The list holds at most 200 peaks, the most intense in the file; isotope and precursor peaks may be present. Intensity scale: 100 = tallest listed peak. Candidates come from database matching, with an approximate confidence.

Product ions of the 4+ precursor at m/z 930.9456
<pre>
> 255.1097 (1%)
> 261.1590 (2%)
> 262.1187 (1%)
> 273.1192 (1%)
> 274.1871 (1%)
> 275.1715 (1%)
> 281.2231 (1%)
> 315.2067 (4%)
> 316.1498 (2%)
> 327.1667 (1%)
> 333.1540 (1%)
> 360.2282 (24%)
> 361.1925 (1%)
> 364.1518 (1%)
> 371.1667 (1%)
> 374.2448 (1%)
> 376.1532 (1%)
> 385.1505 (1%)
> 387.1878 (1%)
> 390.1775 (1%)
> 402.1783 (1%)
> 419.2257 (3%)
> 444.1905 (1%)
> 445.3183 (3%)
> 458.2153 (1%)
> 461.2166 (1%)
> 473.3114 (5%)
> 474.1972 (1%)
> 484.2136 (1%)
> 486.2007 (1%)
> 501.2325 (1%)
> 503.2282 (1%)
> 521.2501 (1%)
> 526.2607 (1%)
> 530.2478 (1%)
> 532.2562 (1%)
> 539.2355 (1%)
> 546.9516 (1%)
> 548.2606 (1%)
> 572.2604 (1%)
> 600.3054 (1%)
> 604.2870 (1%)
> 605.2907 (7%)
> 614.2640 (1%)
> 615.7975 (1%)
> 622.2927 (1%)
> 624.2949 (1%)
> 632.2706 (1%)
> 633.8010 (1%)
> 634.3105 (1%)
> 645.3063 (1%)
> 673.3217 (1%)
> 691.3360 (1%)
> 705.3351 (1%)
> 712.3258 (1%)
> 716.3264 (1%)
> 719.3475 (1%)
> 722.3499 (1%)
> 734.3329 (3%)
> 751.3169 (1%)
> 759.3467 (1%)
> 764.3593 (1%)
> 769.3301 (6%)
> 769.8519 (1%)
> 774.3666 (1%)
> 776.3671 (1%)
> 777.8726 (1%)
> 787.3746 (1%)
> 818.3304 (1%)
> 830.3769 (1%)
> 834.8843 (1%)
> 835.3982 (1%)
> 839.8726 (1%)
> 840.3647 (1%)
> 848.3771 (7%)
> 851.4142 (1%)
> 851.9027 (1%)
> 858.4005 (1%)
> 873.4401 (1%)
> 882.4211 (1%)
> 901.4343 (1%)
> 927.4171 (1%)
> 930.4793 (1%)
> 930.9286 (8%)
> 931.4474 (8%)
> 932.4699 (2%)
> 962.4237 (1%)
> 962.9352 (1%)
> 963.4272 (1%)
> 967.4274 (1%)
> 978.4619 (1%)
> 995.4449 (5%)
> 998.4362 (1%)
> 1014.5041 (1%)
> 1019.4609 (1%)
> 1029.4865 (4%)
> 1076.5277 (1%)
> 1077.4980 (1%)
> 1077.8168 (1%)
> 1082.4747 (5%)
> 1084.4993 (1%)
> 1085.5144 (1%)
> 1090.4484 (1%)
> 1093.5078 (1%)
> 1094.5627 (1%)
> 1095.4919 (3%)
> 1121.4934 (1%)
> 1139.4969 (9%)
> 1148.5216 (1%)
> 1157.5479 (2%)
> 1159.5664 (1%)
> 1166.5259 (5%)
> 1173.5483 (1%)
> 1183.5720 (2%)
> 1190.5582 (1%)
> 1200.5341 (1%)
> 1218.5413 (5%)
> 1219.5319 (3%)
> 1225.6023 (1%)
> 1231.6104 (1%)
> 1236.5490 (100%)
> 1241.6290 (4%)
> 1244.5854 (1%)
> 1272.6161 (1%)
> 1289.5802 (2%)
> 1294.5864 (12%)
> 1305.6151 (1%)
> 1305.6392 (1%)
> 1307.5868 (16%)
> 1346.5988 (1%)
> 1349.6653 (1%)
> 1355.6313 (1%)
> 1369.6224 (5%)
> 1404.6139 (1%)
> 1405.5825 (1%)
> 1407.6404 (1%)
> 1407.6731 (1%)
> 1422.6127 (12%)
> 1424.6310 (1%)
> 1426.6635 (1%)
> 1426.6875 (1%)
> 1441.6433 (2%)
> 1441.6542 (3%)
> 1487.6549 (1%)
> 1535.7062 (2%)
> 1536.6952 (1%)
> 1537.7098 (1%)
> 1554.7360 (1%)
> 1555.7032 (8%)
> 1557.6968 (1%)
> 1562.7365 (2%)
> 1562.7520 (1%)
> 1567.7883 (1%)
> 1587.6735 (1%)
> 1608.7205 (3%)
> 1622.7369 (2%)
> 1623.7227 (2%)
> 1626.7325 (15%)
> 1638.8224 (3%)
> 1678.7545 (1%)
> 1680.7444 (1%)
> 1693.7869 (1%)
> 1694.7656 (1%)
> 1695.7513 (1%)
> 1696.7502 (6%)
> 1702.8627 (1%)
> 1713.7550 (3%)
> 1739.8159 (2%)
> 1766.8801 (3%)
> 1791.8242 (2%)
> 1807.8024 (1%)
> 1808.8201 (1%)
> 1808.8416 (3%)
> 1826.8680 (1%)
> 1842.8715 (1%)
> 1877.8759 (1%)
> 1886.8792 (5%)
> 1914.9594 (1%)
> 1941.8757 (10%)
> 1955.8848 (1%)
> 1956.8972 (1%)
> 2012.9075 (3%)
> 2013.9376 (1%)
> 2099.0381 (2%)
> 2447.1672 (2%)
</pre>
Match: VIFLPATNHTM(ox)PTQAQFNASLDAPGSFNEGEGSGAK
Reliability: confident
Next best: nothing close
Intensity explained: 55% | Cleavages seen: 22 of 35 | Protein match: Band 7 domain-containing protein (SMACR_08263, A0A8S8ZQP6) | Position in protein: 307-342 | Taxon: Sordaria macrospora
Peaks accounted for:
y3 275.1715
y5 419.2257
y6 548.2606
y7 605.2907
y8 734.3329
y9 848.3771
y10 995.4449
y11 1082.4747
y12 1139.4969
y13 1236.5490
y14 1307.5868
y15 1422.6127
y16 1535.7062
y17 1622.7369
y18 1693.7869
y19 1807.8024
y22^2 1077.4980
b3 360.2282
b4 473.3114
b11 1241.6290
b14 1567.7883
b15 1638.8224
b16 1766.8801
b18^2 1014.5041
b19 2099.0381
y8-H2O 716.3264
y12-H2O 1121.4934
y13-H2O 1218.5413
y14-H2O 1289.5802
y15-H2O 1404.6139
y15-NH3 1405.5825
y16-H2O^2 759.3467
y28-NH3^2 1424.6310
a4 445.3183
internal NAS-H2O 255.1097
internal IF 261.1590
internal FN 262.1187
internal NAS 273.1192
internal SLD 316.1498
internal PTQ 327.1667
internal FNA 333.1540
internal IFL 374.2448
internal ASLD 387.1878
internal QFN 390.1775
internal AQFN 461.2166
internal PGSFN 503.2282
internal PATNH 521.2501
internal PTQAQ 526.2607
internal PATNHT 622.2927
internal PGSFNE 632.2706
y19 isotope 1808.8201

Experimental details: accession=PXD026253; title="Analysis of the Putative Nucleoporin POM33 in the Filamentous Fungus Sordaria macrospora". Sample species: Sordaria macrospora. The sample: material: mycelium; medium: biomalt maize medium (BMM), liquid; time: 3 days growth; extract: anti-TagRFP-T pulldown, in-gel tryptic digest. Digestion enzyme: trypsin. Instrument used: Q Exactive HF. Note that fragments of known charge are reported as if singly charged.